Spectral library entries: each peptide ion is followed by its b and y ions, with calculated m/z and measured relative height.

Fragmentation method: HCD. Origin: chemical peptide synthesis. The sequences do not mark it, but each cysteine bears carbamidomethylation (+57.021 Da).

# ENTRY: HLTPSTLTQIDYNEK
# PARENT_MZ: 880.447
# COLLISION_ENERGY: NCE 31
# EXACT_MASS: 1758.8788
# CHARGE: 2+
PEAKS
147.113:7 y1
251.150:100 b2
276.155:5 y2
352.198:43 b3
390.198:8 y3
553.262:15 y4
668.289:13 y5
704.851:4 y12++
750.414:4 b7
755.375:6 y13++
781.373:8 y6
851.462:1 b8
909.431:3 y7
979.521:3 b9
1010.479:10 y8
1092.605:4 b10
1123.563:4 y9
1207.632:6 b11
1224.611:4 y10
1311.643:4 y11
1370.695:2 b12
1408.695:47 y12
1484.738:1 b13
1509.743:31 y13
1613.781:2 b14
1622.827:3 y14
$$$$

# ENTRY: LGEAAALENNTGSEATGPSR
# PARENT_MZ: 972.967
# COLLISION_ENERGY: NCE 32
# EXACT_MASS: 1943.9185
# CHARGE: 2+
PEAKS
171.113:12 b2
175.119:23 y1
300.155:18 b3
359.204:11 y3
371.193:24 b4
416.225:33 y4
442.230:18 b5
513.267:28 b6
517.273:26 y5
588.310:28 y6
717.353:12 y7
804.385:18 y8
861.406:38 y9
962.454:26 y10
1076.497:30 y11
1190.540:71 y12
1319.582:100 y13
1432.666:68 y14
1503.703:63 y15
1574.740:16 y16
$$$$

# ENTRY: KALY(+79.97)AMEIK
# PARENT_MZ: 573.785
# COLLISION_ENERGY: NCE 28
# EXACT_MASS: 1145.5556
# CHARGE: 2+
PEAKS
147.113:55 y1
200.139:13 b2
260.197:62 y2
313.223:3 b3
389.239:12 y3
474.219:9 y7++
509.738:7 y8++
520.280:7 y4
556.253:10 b4
591.317:14 y5
627.290:13 b5
758.331:16 b6
834.347:27 y6
887.373:77 b7
947.431:65 y7
1000.457:32 b8
1018.468:100 y8
$$$$

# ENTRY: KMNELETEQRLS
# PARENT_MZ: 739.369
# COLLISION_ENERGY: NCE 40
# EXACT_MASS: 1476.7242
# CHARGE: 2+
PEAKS
219.134:8 y2
260.143:22 b2
375.235:19 y3
503.294:94 y4
632.336:25 y5
733.384:94 y6
862.427:100 y7
975.511:100 y8
1104.553:39 y9
1218.596:92 y10
1349.637:53 y11
$$$$